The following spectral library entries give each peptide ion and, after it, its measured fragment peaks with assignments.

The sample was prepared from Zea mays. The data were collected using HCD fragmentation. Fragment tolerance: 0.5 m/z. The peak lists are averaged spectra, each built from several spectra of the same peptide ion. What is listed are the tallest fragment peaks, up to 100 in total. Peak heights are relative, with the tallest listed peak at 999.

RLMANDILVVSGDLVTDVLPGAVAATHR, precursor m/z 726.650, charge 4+
171.24 31
175.18 43 y1
185.21 33
187.15 40
199.24 24
201.19 31
213.22 44
217.14 25
226.18 30
260.13 77
286.26 51
312.28 35 y2
316.27 105
328.27 26
345.25 28
351.33 41
359.25 46
373.23 72
385.28 38
387.39 25
393.97 43
401.31 36 b3
407.80 50
408.43 30
413.33 42 y3
415.32 32
427.28 30
429.32 56
440.50 148 y9^2
441.50 24
444.32 36
454.30 30
464.53 106 b8^2
472.35 89 b4
484.39 48 y4
496.98 37
500.32 23
514.03 73
526.42 23
528.44 36
555.42 98 y5
556.45 31 y5 M+1
571.43 42
586.42 25 b5
654.57 103 y6 or y13^2
655.52 26
670.46 34
684.48 39
688.45 29
700.59 44
701.48 456 b6
702.46 169 b6 M+1
703.61 55
704.57 29
769.49 38
782.52 72 y8
783.53 43 y8 M+1
787.54 57
813.64 44
814.56 437 b7
815.51 188 b7 M+1
816.55 51
846.85 43
862.58 33 y9-17
879.59 999 y9
880.56 494 y9 M+1
881.59 118
882.63 37
886.58 26
890.36 60
899.61 83 a8
900.59 68
901.54 25
927.67 509 b8
928.63 283 b8 M+1
929.61 78
930.63 28
939.84 54
992.68 236 y10
993.67 130 y10 M+1
994.66 34
998.70 91 a9
999.66 63
1000.67 28
1026.67 289 b9
1027.66 165 b9 M+1
1028.66 53
1091.72 93 y11
1092.72 52 y11 M+1
1125.73 43
1126.75 25
1206.74 79 y12
1207.71 52 y12 M+1
1307.82 204 y13
1308.79 148 y13 M+1
1309.82 45
1384.85 33 b13
1385.84 28 b13 M+1
1406.86 32 y14
1407.88 26 y14 M+1
P(correct): 99%

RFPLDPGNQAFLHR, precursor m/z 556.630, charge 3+
157.15 47
269.19 96
276.24 28 a2
295.25 34 y2-17
312.24 108 y2
380.25 46
468.36 16
514.41 114 b4
549.05 36 b10^2
572.44 331 y4
573.42 61 y4 M+1
612.40 62 b5-17
629.46 999 b5
630.43 199 b5 M+1
653.45 29
658.48 98
664.49 77
755.54 186 a7
771.55 129 y6
784.49 41
800.61 21
869.55 39
885.58 71 y7
886.53 118
897.54 93 b8
898.54 36 b8 M+1
925.55 73 y8-17
926.54 28 y8-17 M+1
942.59 79 y8
P(correct): 99%